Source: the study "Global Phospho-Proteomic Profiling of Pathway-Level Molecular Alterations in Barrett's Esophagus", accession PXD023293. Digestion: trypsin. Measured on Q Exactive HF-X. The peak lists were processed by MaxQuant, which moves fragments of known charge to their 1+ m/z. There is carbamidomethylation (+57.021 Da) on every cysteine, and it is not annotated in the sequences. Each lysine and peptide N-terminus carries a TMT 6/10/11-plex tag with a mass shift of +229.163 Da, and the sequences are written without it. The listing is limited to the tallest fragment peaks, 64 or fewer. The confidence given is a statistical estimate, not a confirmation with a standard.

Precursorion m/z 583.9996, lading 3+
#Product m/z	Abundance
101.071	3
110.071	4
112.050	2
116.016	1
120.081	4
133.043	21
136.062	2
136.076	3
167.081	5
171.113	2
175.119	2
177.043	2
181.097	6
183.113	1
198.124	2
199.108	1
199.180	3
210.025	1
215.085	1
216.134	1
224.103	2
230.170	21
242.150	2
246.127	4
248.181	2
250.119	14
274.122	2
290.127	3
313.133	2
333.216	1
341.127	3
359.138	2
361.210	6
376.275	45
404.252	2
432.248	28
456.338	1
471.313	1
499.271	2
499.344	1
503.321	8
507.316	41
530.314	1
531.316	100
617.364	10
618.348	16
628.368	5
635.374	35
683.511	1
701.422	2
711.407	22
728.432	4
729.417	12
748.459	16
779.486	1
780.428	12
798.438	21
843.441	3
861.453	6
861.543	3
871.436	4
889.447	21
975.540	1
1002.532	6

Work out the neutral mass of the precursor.
1748.977 Da; that is (m/z − 1.00728) times 3.

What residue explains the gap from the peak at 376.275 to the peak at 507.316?
A gap of 131.041 fits methionine (M), residue mass 131.040.

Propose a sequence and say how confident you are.
MAVPTCLLQMK (prob. 0.99)

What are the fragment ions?
101.071 = Imm-Q; 133.043 = Imm-C(cam); 171.113 = internal-AV; 181.097 = internal-PT-H2O; 199.108 = internal-PT; 230.170 = whole tag; 242.150 = internal-LQ; 246.127 = internal-CL-CO; 274.122 = internal-CL; 333.216 = a1; 341.127 = internal-PTC-H2O; 359.138 = internal-PTC; 361.210 = b1; 376.275 = y1; 404.252 = a2; 432.248 = b2; 503.321 = a3; 507.316 = y2; 531.316 = b3; 617.364 = y3-H2O; 618.348 = y3-NH3; 628.368 = b4; 635.374 = y3; 701.422 = a5; 711.407 = b5-H2O; 729.417 = b5; 748.459 = y4; 861.453 = a6; 861.543 = y5; 871.436 = b6-H2O; 889.447 = b6; 1002.532 = b7

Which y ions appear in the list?
y1, y2, y3, y4 and y5.

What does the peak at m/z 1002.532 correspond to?
That's b7 at m/z 1002.532, in other words the first 7 residues (MAVPTCL), charge 1+.